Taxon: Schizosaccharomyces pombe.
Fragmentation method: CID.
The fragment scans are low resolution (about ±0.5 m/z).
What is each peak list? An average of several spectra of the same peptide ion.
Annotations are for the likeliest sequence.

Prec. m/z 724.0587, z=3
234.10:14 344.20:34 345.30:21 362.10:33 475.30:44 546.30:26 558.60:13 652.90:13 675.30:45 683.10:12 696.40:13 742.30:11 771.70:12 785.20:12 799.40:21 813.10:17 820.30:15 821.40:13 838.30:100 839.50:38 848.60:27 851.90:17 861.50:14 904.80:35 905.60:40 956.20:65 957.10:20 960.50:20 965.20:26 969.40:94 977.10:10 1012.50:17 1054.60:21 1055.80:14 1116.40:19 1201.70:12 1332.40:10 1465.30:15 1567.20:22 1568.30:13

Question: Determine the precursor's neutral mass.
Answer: 2169.154 Da, from (m/z − 1.00728) × 3.

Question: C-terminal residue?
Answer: Lysine, i.e. K.

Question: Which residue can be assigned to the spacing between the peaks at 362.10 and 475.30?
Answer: A difference of 113.20 is observed; it matches leucine or isoleucine (L/I), residue mass 113.08.

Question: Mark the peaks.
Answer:
234.10	y2 +SK
362.10	y3 +Q
475.30	y4 +L
546.30	y5 +A
675.30	y6 +E
838.30	y7 +Y
969.40	y8 +M
1116.40	y9 +F
558.60	y9^2
965.20	y17^2
1054.60	b10
1201.70	b11 +F
813.10	b14^2 +MYE
848.60	b15^2 +A
904.80	b16^2 +L
1012.50	b18^2 +QS
820.30	y7-H2O
960.50	b17-NH3^2 or b17-H2O^2

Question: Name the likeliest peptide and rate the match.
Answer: LKPFVIDAVAFMYEALQSK
Estimated confidence: 0.99

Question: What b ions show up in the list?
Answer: b10, b11, b14, b15, b16 and b18.

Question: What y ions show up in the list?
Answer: y2, y3, y4, y5, y6, y7, y8, y9 and y17.